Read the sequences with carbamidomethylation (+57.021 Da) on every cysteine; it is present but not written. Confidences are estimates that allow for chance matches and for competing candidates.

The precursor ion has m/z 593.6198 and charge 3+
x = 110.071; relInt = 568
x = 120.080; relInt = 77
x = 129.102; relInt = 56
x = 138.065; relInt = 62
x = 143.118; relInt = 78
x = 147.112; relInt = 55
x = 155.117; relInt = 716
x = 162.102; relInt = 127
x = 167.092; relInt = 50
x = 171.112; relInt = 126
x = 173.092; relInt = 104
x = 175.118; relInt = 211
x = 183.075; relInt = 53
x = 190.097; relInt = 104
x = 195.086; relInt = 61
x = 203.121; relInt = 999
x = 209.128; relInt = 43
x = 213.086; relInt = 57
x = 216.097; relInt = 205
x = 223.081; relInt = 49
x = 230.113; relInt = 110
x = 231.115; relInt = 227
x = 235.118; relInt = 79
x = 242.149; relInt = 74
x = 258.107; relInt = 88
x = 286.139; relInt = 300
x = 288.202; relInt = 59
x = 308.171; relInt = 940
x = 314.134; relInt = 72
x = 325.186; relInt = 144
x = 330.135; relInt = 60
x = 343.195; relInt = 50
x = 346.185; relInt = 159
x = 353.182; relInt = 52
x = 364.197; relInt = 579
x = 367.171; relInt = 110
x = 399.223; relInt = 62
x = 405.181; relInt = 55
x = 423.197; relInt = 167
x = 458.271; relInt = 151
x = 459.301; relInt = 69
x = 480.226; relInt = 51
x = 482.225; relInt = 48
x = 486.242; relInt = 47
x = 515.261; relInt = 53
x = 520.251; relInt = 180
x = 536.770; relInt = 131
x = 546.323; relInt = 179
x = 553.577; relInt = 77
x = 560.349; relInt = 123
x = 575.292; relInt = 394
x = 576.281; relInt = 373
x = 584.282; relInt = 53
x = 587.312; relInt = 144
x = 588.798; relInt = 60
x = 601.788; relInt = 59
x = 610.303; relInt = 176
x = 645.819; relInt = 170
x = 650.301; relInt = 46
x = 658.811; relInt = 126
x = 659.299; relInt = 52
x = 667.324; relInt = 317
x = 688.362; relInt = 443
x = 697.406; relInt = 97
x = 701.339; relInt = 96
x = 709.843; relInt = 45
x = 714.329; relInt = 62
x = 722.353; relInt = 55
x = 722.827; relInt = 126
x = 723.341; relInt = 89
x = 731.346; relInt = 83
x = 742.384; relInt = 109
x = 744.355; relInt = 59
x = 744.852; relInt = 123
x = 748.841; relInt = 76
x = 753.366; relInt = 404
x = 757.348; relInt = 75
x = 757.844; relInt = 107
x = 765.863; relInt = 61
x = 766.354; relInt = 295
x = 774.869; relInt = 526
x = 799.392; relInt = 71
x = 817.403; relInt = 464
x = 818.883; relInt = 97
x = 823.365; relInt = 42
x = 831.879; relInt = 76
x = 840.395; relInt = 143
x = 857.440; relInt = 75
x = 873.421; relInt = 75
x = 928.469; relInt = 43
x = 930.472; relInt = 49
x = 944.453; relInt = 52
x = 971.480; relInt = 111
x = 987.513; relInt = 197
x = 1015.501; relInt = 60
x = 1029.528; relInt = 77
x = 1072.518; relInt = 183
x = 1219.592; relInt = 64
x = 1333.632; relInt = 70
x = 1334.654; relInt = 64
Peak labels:
y1 +R: 175.118
y2 +I: 288.202
y3 +K(carb): 459.301
y4 +T: 560.349
y5 +H: 697.406
y6 +C: 857.440
y7 +N: 971.480
y7++: 486.242
y8 +T: 1072.518
y8++: 536.770
y9 +F: 1219.592
y9++: 610.303
y10 +N: 1333.632
y10++: 667.324
y11++ +Q: 731.346
y12++ +S: 774.869
y13++ +M: 840.395
b2 +VM: 231.115
y9-NH3++: 601.788
y10-NH3++: 658.811
y11-H2O++: 722.353
y11-NH3++: 722.827
y12-H2O++: 765.863
y12-NH3++: 766.354
y13-NH3++: 831.879
a2: 203.121
imm H: 110.071
imm F: 120.080
Ranking:
1. VMSQNFTNCHTK(carb)IR, 90%
Modifications: carbamylation on K12
Calculated mass: 1777.8352 Da
Explained intensity: 34%
Bonds covered: 13 of 13
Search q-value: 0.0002
Protein: Ras GTPase-activating protein-binding protein 1 (G3BP1, Q13283)
Location: 65-78
Taxon: Homo sapiens

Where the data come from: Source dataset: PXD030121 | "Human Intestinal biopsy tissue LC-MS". The analysed material came from Homo sapiens. Conditions of this sample: material: colon biopsy tissue; clinical group: severe ulcerative colitis; treatment: none (no infliximab history). Digestion was done with trypsin. Fragmentation by HCD; spectra measured on Orbitrap Exploris 480.